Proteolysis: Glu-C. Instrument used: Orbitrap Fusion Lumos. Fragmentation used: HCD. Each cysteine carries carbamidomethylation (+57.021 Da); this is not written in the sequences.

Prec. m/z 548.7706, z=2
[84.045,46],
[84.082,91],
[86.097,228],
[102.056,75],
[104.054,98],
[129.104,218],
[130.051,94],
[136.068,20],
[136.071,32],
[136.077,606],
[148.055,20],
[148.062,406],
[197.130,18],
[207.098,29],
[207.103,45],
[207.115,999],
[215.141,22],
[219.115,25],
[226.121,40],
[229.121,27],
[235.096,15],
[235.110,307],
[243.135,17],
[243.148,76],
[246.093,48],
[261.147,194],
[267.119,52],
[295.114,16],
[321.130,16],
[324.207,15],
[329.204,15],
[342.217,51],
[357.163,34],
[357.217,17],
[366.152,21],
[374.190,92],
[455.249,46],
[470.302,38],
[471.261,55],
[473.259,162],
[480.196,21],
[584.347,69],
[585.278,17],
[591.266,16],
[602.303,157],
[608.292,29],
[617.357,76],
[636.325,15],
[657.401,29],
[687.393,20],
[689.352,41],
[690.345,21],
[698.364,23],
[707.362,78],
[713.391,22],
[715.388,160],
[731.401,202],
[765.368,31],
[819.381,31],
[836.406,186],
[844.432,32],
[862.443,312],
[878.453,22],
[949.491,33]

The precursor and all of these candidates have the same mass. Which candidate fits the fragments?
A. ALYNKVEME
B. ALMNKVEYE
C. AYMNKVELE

C.

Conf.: 0.99
Fragment matches: Imm-E-H2O at 84.05; Imm-K-NH3 at 84.08; Imm-L/I at 86.10; Imm-E at 102.06; Imm-M at 104.05; y1-H2O at 130.05; Imm-Y at 136.08; y1 at 148.06; a2 at 207.12; int(VE) at 229.12; b2 at 235.11; y2-H2O at 243.14; int(NK) at 243.15; int(MN) at 246.09; y2 at 261.15; int(YM-CO) at 267.12; int(YM) at 295.11; int(NKV) at 342.22; int(KVE) at 357.22; b3 at 366.15; int(MNK) at 374.19; int(KVEL) at 470.30; int(NKVE) at 471.26; int(MNKV) at 473.26; b4 at 480.20; b5-NH3 at 591.27; b5 at 608.29; y5 at 617.36; b6-H2O at 689.35; b6 at 707.36; y6-H2O at 713.39; y6 at 731.40; b7-NH3 at 819.38; b7 at 836.41; y7-H2O at 844.43; y7 at 862.44; b8 at 949.49